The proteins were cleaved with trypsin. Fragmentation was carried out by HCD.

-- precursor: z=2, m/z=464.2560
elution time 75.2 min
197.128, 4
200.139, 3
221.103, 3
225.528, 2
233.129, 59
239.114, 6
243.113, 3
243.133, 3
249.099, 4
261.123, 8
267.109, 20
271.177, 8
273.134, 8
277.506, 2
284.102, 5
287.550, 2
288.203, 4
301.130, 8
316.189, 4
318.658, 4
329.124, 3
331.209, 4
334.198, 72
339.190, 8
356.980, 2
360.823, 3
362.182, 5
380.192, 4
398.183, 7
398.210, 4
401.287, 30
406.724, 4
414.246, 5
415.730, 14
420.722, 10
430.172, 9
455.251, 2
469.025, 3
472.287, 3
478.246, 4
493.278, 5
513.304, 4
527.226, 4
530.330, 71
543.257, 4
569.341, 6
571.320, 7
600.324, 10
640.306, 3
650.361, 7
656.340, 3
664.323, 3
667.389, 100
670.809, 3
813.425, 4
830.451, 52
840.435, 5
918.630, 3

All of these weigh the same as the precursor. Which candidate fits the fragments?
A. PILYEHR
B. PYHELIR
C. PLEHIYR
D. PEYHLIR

Choose B, PYHELIR. Matching the b and y ions to the spectrum gives 2 for A, 11 for B, 2 for C and 6 for D.

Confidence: 0.98
Peak assignments:
- 233.129: a2
- 239.114: int HE-CO
- 243.113: b2-H2O
- 243.133: int EL
- 249.099: int HE-H2O
- 261.123: b2
- 267.109: int HE
- 271.177: y2-NH3
- 273.134: int YH-CO
- 288.203: y2
- 301.130: int YH
- 334.198: y5²⁺
- 362.182: int HEL-H2O
- 380.192: int HEL
- 398.183: b3
- 401.287: y3
- 406.724: y6-H2O²⁺
- 415.730: y6²⁺
- 430.172: int YHE
- 455.251: p-H2O²⁺
- 493.278: int HELI
- 513.304: y4-NH3
- 527.226: b4
- 530.330: y4
- 543.257: int YHEL
- 640.306: b5
- 650.361: y5-NH3
- 667.389: y5
- 813.425: y6-NH3
- 830.451: y6